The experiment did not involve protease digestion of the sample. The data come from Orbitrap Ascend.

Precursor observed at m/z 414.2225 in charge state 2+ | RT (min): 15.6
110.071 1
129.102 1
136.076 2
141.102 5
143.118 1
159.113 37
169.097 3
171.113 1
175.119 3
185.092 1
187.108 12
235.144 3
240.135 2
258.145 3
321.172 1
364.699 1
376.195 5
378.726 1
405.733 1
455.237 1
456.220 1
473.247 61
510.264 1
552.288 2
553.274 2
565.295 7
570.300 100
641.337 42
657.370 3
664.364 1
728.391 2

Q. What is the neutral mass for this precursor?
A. First m/z − 1.00728, then × 2: 826.430 Da.

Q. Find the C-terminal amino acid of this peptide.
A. Arginine, i.e. R.

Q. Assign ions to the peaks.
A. 175.119 = y1 +R | 376.195 = y4 +GGS | 473.247 = y5 +P | 570.300 = y6 +P | 641.337 = y7 +A | 321.172 = y7++ | 187.108 = b2 +SV | 258.145 = b3 +A | 455.237 = y5-H2O | 456.220 = y5-NH3 | 552.288 = y6-H2O | 553.274 = y6-NH3 | 169.097 = b2-H2O | 240.135 = b3-H2O | 159.113 = a2 | 143.118 = internal-VA-CO | 171.113 = internal-VA

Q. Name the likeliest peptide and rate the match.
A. SVAPPGGSR
P(correct): 0.99

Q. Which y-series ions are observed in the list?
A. y1, y4, y5, y6 and y7.